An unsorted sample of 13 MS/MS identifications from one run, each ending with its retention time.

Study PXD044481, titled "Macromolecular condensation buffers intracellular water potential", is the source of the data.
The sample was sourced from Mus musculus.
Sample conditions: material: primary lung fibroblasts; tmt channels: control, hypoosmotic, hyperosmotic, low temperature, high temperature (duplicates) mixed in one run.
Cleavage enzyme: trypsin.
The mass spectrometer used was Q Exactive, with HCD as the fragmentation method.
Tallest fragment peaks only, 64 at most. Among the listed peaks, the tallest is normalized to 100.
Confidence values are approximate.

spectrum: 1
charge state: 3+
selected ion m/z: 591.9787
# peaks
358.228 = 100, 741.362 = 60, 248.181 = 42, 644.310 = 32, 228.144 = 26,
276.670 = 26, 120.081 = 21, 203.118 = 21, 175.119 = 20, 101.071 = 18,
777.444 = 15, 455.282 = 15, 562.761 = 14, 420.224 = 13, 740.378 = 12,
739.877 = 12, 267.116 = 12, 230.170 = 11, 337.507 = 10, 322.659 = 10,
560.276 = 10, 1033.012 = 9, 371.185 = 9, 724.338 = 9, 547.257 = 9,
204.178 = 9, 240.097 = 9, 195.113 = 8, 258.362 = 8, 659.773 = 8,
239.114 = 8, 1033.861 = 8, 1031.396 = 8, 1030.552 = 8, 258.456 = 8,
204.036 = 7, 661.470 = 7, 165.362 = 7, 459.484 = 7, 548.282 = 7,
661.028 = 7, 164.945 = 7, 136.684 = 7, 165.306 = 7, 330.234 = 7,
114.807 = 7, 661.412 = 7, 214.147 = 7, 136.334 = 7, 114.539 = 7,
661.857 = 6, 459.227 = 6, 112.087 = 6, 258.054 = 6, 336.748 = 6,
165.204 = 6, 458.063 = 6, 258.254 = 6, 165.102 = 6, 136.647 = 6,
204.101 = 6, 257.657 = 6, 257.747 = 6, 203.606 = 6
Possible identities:
1. (tmt)-QPPPQQQPPSGNNR [0.99]
Fragment annotation: b1 358.228 | y7 741.362 | y6 644.310 | y1 175.119 | imm(Q) 101.071 | b5 777.444 | b2 455.282 | int PPPQ 420.224 | whole tag 230.170 | y6++ 322.659 | y7++ 371.185 | y7-NH3 724.338 | y5 547.257 | int PPPQQ 548.282 | a1 330.234 | imm(R-NH3) 112.087
Elution time: 28.2 minutes

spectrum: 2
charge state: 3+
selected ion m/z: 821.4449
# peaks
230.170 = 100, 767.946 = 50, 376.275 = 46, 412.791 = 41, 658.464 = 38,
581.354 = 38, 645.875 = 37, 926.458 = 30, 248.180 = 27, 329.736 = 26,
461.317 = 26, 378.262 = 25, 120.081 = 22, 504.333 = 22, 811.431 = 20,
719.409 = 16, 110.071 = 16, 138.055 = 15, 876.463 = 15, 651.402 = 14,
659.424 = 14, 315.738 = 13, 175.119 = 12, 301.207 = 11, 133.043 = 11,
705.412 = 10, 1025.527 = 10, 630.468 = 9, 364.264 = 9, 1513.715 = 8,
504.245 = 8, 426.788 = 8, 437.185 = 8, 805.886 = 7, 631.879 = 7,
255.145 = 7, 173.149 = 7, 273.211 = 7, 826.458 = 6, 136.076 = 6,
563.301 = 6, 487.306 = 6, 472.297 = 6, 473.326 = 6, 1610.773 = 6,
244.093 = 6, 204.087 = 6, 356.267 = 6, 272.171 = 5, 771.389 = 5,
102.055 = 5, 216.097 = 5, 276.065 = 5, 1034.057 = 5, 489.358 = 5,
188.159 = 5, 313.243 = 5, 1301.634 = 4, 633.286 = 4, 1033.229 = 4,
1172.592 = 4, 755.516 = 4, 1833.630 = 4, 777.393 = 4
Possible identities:
1. (tmt)-AK(tmt)PPPPDEFVDC(cam)FQK(tmt) [0.90]
Fragment annotation: whole tag 230.170 | y1 376.275 | b2 658.464 | b7++ 581.354 | b8++ 645.875 | y5 926.458 | b2++ 329.736 | b3++ 378.262 | imm(F) 120.081 | y2 504.333 | y4 811.431 | b9++ 719.409 | y3 651.402 | b1 301.207 | imm(C(cam)) 133.043 | y6 1025.527 | a2 630.468 | y10 1513.715 | int PPPPD 504.245 | b4++ 426.788 | y11++ 805.886 | a1 273.211 | b11++ 826.458 | y2-NH3 487.306 | y11 1610.773 | imm(E) 102.055 | int DC(cam) 276.065 | y8 1301.634 | int PPPPDE 633.286 | y7 1172.592 | b3 755.516
Elution time: 114.6 minutes

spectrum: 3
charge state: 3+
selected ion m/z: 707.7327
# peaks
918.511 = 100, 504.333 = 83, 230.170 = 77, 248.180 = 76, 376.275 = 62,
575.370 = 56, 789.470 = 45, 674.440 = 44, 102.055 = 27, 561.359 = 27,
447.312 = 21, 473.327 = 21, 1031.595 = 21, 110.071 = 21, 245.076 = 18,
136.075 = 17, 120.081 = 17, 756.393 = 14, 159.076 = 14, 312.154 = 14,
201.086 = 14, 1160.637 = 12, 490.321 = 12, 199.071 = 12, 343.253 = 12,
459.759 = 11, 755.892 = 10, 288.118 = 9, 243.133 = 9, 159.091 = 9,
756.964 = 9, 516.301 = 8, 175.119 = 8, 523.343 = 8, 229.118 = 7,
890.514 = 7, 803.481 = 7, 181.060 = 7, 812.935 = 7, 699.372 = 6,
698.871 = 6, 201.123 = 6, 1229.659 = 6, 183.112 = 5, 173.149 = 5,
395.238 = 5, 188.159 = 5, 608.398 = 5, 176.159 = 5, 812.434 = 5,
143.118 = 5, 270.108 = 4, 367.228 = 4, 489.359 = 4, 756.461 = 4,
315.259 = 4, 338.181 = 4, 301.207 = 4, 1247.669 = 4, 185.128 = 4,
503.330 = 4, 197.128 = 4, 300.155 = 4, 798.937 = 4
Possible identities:
1. (tmt)-LFALDELESAEVAGAK(tmt) [0.99]
Fragment annotation: b6 918.511 | y3 504.333 | whole tag 230.170 | y1 376.275 | y4 575.370 | b5 789.470 | b4 674.440 | imm(E) 102.055 | b3 561.359 | y2 447.312 | b7 1031.595 | int DE 245.076 | imm(F) 120.081 | int SA 159.076 | int AE 201.086 | b8 1160.637 | b2 490.321 | b1 343.253 | int ESA 288.118 | int EL 243.133 | int LD 229.118 | a6 890.514 | y6 803.481 | int LD-CO 201.123 | b9-H2O 1229.659 | int ESA-H2O 270.108 | a1 315.259 | b9 1247.669 | int AL 185.128 | int ALD 300.155
Elution time: 144.3 minutes

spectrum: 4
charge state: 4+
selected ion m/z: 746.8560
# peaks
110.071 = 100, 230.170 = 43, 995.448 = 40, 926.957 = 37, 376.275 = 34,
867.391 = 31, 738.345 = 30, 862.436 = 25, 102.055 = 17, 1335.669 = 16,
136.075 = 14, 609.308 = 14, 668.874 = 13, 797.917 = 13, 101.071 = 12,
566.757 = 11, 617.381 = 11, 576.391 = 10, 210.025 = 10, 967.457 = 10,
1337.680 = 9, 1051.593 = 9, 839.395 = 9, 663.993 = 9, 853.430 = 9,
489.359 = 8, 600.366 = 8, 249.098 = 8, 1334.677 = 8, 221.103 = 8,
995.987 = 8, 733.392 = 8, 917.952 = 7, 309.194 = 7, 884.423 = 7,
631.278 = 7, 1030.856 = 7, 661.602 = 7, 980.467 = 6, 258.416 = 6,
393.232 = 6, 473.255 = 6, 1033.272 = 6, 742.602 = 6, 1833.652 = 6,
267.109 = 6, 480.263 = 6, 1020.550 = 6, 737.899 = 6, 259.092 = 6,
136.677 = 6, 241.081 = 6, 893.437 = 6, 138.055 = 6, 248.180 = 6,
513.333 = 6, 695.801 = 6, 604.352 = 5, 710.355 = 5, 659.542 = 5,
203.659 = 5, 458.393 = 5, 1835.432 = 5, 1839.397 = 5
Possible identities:
1. (tmt)-YSEEEQHEEEEERPTNYSIK(tmt) [0.99]
Fragment annotation: imm(H) 110.071 | whole tag 230.170 | b6 995.448 | y13++ 926.957 | y1 376.275 | b5 867.391 | b4 738.345 | y12++ 862.436 | imm(E) 102.055 | imm(Y) 136.075 | b3 609.308 | y9++ 668.874 | y11++ 797.917 | imm(Q) 101.071 | b7++ 566.757 | y3 576.391 | a6 967.457 | y7 1051.593 | a5 839.395 | y14+++ 663.993 | y12-H2O++ 853.430 | y2 489.359 | int HE-H2O 249.098 | y10++ 733.392 | y13-H2O++ 917.952 | b8++ 631.278 | b1 393.232 | p-NH3++++ 742.602 | int HE 267.109 | b2 480.263 | int EE 259.092 | int EE-H2O 241.081 | b9++ 695.801 | y8++ 604.352 | a4 710.355
Further peaks fit a co-eluting peptide: (tmt)-NEC(cam)FLSHK(tmt) (2+), giving b2 473.255 | y2 513.333 | y3 600.366 | b5 893.437 | b6 980.467 | y6 1020.550
Elution time: 69.1 minutes

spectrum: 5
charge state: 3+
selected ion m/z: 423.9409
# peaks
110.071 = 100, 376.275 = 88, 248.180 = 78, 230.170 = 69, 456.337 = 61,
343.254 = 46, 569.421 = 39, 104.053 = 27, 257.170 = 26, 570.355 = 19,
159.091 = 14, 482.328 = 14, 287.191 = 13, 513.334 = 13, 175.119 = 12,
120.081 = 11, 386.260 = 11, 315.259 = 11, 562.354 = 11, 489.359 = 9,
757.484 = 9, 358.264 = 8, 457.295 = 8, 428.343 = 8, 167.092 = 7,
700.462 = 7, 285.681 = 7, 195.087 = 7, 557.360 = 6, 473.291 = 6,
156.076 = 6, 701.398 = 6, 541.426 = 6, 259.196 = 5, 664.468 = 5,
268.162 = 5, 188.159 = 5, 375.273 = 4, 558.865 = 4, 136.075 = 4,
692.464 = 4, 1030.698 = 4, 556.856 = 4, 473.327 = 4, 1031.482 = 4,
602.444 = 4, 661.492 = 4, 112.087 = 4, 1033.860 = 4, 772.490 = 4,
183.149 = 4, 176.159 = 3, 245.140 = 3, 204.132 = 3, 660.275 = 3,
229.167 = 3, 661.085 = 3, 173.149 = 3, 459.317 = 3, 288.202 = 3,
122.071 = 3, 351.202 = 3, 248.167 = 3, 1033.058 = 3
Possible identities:
1. (tmt)-LLLMGHK(tmt) [0.99]
Fragment annotation: imm(H) 110.071 | y1 376.275 | whole tag 230.170 | b2 456.337 | b1 343.254 | b3 569.421 | imm(M) 104.053 | y2++ 257.170 | y3 570.355 | y2 513.334 | a1 315.259 | b5 757.484 | y1-H2O 358.264 | a2 428.343 | int GH-CO 167.092 | b4 700.462 | y3++ 285.681 | int GH 195.087 | y4 701.398 | a3 541.426 | y4++ 351.202
Elution time: 107.2 minutes

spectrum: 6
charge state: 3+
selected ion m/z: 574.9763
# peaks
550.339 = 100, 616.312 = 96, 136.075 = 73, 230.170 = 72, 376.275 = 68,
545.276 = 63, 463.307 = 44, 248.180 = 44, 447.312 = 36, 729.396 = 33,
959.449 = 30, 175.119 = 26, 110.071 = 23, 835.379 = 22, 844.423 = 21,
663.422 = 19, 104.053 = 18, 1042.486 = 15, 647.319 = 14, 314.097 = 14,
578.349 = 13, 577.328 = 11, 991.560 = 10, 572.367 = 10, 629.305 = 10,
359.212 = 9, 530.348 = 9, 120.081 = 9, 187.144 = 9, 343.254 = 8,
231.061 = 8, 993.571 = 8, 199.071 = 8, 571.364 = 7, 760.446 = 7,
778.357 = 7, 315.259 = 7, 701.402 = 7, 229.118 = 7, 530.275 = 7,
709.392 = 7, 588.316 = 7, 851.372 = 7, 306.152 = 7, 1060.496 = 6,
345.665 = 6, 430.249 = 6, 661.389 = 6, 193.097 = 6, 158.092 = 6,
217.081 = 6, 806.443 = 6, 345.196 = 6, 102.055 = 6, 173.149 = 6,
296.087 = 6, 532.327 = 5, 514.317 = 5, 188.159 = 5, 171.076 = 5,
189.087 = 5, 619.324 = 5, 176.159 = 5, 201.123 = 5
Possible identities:
1. (tmt)-EADAIDDTLSSK(tmt) [0.99]
Fragment annotation: y3 550.339 | b4 616.312 | whole tag 230.170 | y1 376.275 | b3 545.276 | y2 463.307 | b5 729.396 | b7 959.449 | b6 844.423 | y4 663.422 | b8-H2O 1042.486 | b1 359.212 | int DD 231.061 | int DT-H2O 199.071 | a5 701.402 | int ID 229.118 | a4 588.316 | b8 1060.496 | b2 430.249 | int DT 217.081 | imm(E) 102.055 | y3-H2O 532.327 | int DT-CO 189.087 | int LS 201.123
Elution time: 87.5 minutes

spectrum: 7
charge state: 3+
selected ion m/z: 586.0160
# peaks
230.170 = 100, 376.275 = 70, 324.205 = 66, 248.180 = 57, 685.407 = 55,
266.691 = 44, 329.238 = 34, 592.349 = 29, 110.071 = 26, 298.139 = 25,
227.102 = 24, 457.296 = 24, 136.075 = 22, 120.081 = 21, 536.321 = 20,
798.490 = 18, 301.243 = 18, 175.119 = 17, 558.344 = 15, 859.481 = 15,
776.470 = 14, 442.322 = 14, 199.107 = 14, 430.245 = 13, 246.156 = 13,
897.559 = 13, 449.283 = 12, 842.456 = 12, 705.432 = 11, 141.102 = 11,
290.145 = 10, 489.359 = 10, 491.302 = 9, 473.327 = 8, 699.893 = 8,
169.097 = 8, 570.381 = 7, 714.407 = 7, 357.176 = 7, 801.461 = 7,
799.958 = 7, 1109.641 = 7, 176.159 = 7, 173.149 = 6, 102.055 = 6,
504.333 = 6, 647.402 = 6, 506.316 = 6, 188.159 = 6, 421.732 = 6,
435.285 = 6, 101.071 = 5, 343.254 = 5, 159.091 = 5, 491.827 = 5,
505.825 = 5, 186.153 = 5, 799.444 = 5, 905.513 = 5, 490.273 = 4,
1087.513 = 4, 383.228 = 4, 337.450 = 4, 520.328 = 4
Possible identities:
1. (tmt)-VLQDLVPDDRK(tmt) [0.99]
Fragment annotation: whole tag 230.170 | y1 376.275 | y3++ 324.205 | b4 685.407 | y2++ 266.691 | b1 329.238 | y7++ 536.321 | b5 798.490 | a1 301.243 | y5 859.481 | b2 442.322 | y5++ 430.245 | b6 897.559 | y5-NH3 842.456 | b3 570.381 | y10++ 714.407 | int LQD 357.176 | b8 1109.641 | y3 647.402 | y5-NH3++ 421.732 | imm(Q) 101.071
Elution time: 109.9 minutes

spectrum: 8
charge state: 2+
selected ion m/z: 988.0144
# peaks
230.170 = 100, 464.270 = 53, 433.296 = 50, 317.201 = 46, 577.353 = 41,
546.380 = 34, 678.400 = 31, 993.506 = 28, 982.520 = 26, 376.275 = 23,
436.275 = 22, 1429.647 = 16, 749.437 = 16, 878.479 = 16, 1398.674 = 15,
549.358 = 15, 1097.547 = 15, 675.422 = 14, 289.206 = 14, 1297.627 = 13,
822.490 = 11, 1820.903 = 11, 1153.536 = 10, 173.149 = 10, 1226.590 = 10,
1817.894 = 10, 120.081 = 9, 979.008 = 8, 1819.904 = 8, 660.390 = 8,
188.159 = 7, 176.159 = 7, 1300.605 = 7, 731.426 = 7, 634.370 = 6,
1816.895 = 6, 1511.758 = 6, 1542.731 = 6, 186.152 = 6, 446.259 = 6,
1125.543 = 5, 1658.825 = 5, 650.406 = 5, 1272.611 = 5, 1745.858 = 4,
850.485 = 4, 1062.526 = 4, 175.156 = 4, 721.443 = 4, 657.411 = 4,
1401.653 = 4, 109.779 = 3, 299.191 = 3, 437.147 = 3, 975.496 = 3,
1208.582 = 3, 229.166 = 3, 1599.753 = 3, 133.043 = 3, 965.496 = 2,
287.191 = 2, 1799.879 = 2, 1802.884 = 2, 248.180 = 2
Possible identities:
1. (tmt)-SFLTAEDC(cam)FELGK(tmt) [0.99]
Fragment annotation: whole tag 230.170 | b2 464.270 | y2 433.296 | b1 317.201 | b3 577.353 | y3 546.380 | b4 678.400 | b7 993.506 | y6 982.520 | y1 376.275 | a2 436.275 | b10 1429.647 | b5 749.437 | b6 878.479 | y10 1398.674 | a3 549.358 | y7 1097.547 | y4 675.422 | a1 289.206 | y9 1297.627 | y5 822.490 | b8 1153.536 | y8 1226.590 | imm(F) 120.081 | p-H2O++ 979.008 | b4-H2O 660.390 | b9 1300.605 | b5-H2O 731.426 | y11 1511.758 | b11 1542.731 | b2-H2O 446.259 | a8 1125.543 | y12 1658.825 | a4 650.406 | a9 1272.611 | a6 850.485 | a5 721.443 | y4-H2O 657.411 | a10 1401.653 | int C(cam)FE 437.147 | b7-H2O 975.496 | y8-H2O 1208.582 | b12 1599.753 | imm(C(cam)) 133.043 | y6-NH3 965.496
Elution time: 138.1 minutes

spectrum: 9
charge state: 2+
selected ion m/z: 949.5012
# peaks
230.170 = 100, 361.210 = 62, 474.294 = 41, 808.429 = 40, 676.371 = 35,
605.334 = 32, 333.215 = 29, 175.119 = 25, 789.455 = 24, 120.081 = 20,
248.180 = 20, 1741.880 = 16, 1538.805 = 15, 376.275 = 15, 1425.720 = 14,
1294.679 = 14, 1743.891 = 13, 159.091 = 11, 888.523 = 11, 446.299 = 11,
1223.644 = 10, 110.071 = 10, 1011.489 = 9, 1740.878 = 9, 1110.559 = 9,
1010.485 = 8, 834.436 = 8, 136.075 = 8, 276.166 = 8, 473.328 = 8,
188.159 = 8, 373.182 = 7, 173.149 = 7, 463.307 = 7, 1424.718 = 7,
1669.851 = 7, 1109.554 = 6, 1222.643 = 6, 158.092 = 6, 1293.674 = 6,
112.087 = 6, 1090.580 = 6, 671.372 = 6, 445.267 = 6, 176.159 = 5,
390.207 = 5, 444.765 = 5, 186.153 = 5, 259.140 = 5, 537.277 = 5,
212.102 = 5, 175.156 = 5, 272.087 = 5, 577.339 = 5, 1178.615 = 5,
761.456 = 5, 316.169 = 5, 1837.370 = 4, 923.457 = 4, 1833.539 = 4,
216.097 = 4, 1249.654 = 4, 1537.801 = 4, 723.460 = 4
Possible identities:
1. (tmt)-MLMALVSDSALFNTR [0.90]
Fragment annotation: whole tag 230.170 | b1 361.210 | b2 474.294 | y7 808.429 | b4 676.371 | b3 605.334 | a1 333.215 | y1 175.119 | b5 789.455 | imm(F) 120.081 | b6 888.523 | a2 446.299 | y9 13C 1011.489 | y9 1010.485 | y2 276.166 | y3-NH3 373.182 | y13 1424.718 | y10 1109.554 | y11 1222.643 | y1-NH3 158.092 | y12 1293.674 | imm(R-NH3) 112.087 | b8 1090.580 | y3 390.207 | y2-NH3 259.140 | y4 537.277 | a3 577.339 | a5 761.456 | int LMA 316.169 | y8 923.457 | int NT 216.097 | y14 1537.801
Elution time: 148.7 minutes

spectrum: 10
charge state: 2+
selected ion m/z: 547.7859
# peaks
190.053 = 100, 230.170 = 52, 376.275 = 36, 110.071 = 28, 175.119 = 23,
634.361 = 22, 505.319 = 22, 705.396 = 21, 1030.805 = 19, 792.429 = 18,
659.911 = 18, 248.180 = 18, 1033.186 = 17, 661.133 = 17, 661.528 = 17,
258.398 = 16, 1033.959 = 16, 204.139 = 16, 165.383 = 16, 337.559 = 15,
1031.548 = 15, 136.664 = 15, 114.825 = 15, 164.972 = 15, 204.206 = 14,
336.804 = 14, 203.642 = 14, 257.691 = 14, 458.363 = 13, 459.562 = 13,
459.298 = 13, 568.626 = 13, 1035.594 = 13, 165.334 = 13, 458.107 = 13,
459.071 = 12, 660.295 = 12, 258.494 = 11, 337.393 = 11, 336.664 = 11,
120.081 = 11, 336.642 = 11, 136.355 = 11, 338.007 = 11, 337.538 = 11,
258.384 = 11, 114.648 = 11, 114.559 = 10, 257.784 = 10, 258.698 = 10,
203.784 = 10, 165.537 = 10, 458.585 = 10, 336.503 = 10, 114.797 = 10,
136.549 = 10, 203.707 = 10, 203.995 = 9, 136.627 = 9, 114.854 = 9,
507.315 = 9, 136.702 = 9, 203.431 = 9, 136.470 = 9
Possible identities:
1. (ac)-M(ox)LSAEEK(tmt) [0.90]
Fragment annotation: b1 190.053 | whole tag 230.170 | y1 376.275 | y3 634.361 | y2 505.319 | y4 705.396 | y5 792.429
Elution time: 50.0 minutes

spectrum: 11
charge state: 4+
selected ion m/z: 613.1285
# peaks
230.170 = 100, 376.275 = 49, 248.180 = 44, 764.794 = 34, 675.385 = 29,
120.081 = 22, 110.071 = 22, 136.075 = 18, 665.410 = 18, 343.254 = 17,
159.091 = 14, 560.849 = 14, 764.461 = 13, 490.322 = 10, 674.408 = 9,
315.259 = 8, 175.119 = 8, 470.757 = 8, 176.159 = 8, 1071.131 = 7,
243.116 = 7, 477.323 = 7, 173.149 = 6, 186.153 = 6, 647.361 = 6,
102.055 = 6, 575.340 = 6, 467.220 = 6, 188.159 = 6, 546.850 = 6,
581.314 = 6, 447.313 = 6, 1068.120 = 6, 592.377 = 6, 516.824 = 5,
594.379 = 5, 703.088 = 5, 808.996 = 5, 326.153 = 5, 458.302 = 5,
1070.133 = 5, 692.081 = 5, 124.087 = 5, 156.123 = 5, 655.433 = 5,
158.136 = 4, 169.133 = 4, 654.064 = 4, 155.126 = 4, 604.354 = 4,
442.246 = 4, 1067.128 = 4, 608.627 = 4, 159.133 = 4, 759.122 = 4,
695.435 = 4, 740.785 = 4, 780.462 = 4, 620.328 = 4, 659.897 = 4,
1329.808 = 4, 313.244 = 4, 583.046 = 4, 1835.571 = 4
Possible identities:
1. (tmt)-LFWSK(tmt)PTVK(tmt)PSDK(tmt) [0.99]
Fragment annotation: whole tag 230.170 | y1 376.275 | y4 675.385 | imm(F) 120.081 | y8++ 665.410 | b1 343.254 | imm(W) 159.091 | b5++ 560.849 | b2 490.322 | a1 315.259 | b9+++ 592.377 | y5++ 516.824 | y12+++ 703.088 | b12+++ 692.081 | int K(tmt)PTV 655.433 | y11+++ 654.064 | p-H2O++++ 608.627 | b7++ 659.897 | y8 1329.808
Elution time: 122.6 minutes

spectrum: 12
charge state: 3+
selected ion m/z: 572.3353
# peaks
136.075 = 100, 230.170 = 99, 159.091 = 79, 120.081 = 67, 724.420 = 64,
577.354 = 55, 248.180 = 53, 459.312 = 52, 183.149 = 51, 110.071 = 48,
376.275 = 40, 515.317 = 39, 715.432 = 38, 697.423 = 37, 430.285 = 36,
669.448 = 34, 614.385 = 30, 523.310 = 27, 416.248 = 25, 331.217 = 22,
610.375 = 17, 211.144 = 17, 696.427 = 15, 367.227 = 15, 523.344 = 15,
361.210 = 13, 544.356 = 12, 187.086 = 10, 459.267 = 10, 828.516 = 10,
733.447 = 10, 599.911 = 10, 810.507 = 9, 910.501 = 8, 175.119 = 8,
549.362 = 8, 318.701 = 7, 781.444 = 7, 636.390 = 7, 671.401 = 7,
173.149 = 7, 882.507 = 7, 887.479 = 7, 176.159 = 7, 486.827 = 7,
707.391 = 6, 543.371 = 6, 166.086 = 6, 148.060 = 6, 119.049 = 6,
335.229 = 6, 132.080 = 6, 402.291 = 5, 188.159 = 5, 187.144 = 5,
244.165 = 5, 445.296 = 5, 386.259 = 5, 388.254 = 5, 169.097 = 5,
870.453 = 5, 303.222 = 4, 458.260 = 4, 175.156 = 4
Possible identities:
1. (tmt)-WVVTLYNSK(tmt)F [0.99]
Fragment annotation: imm(Y) 136.075 | whole tag 230.170 | imm(W) 159.091 | imm(F) 120.081 | y4 724.420 | b2 515.317 | b4 715.432 | b4-H2O 697.423 | b3 614.385 | b1 416.248 | y3 610.375 | y2 523.344 | b5 828.516 | b5-H2O 810.507 | y5 887.479 | y4-NH3 707.391 | y1 166.086 | int SK(tmt) 445.296 | a1 388.254 | y5-NH3 870.453
Elution time: 145.1 minutes

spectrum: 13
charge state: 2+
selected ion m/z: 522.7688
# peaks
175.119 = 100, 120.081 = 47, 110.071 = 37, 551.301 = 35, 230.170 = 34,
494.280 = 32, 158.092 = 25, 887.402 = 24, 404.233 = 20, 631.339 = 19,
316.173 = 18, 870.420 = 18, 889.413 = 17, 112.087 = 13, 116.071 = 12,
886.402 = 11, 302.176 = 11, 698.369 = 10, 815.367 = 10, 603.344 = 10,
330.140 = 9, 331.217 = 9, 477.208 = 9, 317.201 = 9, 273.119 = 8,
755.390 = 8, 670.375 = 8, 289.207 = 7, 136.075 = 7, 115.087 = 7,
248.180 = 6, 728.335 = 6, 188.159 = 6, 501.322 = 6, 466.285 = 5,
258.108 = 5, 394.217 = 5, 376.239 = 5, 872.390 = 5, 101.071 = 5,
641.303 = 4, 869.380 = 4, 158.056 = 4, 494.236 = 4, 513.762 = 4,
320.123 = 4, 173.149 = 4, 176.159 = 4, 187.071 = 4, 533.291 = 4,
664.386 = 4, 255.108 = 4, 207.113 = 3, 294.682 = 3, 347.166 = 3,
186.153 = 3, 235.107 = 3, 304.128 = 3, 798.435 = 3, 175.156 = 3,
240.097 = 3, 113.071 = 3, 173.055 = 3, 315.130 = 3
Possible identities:
1. (tmt)-SSFFGDR [0.99]
Fragment annotation: y1 175.119 | imm(F) 120.081 | b3 551.301 | whole tag 230.170 | y1-NH3 158.092 | b2 404.233 | b6 870.420 | imm(R-NH3) 112.087 | b4 698.369 | y3-NH3 330.140 | y4-NH3 477.208 | b1 317.201 | y2-NH3 273.119 | b5 755.390 | a4 670.375 | a1 289.207 | y6 728.335 | a2 376.239 | y5 641.303 | y4 494.236 | p-H2O++ 513.762 | int FGD 320.123 | b3-H2O 533.291 | int SF-CO 207.113 | y3 347.166 | int SF 235.107 | int GD 173.055
Elution time: 75.0 minutes